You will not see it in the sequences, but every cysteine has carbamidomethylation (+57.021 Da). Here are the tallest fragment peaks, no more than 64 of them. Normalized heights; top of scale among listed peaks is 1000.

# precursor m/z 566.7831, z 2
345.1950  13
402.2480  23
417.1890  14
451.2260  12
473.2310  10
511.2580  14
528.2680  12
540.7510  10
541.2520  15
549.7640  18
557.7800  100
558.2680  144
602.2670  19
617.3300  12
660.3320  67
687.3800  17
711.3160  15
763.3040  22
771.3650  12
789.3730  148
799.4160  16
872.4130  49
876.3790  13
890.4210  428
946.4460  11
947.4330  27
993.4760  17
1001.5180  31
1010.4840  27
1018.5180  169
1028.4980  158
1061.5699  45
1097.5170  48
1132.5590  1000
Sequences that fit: {"NKTEEELNR": 0.99}
Modified residues: none | Bonds covered: 5 of 8 | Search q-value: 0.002 | Species: Flavobacterium johnsoniae | Precursor neutral mass: 1131.552 Da | Specificity: one end was not made by the enzyme
Identified fragments: y(3) = 402.25; b(4) = 473.23; precursor-H2O++ = 557.78; precursor-NH3++ = 558.27; y(5) = 660.33; y(6)-H2O = 771.37; y(6) = 789.37; y(7)-H2O = 872.41; y(7) = 890.42; y(8) = 1018.52; precursor = 1132.56

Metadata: The sample was taken from Flavobacterium johnsoniae. Protease for the digest: trypsin. The measurements were made on timsTOF Pro.